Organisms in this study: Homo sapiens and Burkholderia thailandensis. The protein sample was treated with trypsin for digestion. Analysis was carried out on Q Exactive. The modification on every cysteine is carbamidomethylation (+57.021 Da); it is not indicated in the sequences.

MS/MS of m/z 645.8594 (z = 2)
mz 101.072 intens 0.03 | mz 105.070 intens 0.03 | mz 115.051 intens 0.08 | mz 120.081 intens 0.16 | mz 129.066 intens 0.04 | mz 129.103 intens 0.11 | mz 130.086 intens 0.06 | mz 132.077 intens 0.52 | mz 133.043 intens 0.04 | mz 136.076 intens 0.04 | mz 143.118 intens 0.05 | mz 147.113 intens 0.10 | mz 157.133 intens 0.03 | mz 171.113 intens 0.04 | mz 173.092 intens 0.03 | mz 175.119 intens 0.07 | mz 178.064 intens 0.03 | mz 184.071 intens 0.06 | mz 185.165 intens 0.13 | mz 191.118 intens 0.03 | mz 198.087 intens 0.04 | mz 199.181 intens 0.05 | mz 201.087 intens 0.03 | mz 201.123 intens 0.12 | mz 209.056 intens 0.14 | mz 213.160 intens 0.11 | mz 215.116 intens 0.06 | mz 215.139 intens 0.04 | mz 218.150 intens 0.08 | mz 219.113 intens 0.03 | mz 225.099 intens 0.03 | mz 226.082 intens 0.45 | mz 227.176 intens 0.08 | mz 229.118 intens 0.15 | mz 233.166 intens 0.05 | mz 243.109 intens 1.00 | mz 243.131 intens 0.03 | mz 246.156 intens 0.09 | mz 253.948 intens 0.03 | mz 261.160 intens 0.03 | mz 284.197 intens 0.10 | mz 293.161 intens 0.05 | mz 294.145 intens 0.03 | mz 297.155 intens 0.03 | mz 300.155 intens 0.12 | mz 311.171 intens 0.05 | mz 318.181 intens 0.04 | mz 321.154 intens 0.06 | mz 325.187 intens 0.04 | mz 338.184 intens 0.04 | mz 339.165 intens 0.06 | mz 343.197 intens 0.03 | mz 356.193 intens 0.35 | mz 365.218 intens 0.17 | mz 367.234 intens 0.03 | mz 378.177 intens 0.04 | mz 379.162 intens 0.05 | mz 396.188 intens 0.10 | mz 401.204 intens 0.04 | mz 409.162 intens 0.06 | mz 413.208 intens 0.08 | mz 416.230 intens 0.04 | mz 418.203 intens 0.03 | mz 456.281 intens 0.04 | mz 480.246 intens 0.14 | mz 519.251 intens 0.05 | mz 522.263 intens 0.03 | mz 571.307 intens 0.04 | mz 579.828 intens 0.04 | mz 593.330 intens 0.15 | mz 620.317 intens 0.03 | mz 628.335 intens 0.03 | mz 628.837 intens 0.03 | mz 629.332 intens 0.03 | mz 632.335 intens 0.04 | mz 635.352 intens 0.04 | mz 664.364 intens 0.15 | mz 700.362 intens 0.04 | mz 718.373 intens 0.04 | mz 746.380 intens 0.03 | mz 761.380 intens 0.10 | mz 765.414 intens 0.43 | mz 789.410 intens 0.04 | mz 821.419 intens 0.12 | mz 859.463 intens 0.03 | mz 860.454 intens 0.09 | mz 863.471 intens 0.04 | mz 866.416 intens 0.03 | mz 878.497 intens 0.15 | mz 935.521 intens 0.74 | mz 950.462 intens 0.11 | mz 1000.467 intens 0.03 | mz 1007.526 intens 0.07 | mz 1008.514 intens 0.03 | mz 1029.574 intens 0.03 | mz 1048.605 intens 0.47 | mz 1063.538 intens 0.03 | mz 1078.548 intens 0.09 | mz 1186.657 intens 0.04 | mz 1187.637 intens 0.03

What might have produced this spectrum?
NQLGITALDFAK
Assignment confidence: high

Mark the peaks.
{"y1": 147.113, "y2": 218.150, "y3": 365.218, "y4": 480.246, "y5": 593.330, "y6": 664.364, "y7": 765.414, "y8": 878.497, "y9": 935.521, "y10": 1048.605, "b2": 243.109, "b3": 356.193, "y1-H2O": 129.103, "y1-NH3": 130.086, "y2-NH3": 201.123, "y11-H2O²⁺": 579.828, "b2-H2O": 225.099, "b2-NH3": 226.082, "b3-H2O": 338.184, "b3-NH3": 339.165, "b4-NH3": 396.188, "a2": 215.116, "internal-LG-CO": 143.118, "internal-LG": 171.113, "internal-TA": 173.092, "internal-FA-CO": 191.118, "internal-IT": 215.139, "internal-FA": 219.113, "internal-LD": 229.118, "internal-LGI": 284.197, "internal-ALD": 300.155, "internal-GITA": 343.197, "internal-TALD": 401.204, "imm(Q)": 101.072, "imm(F)": 120.081}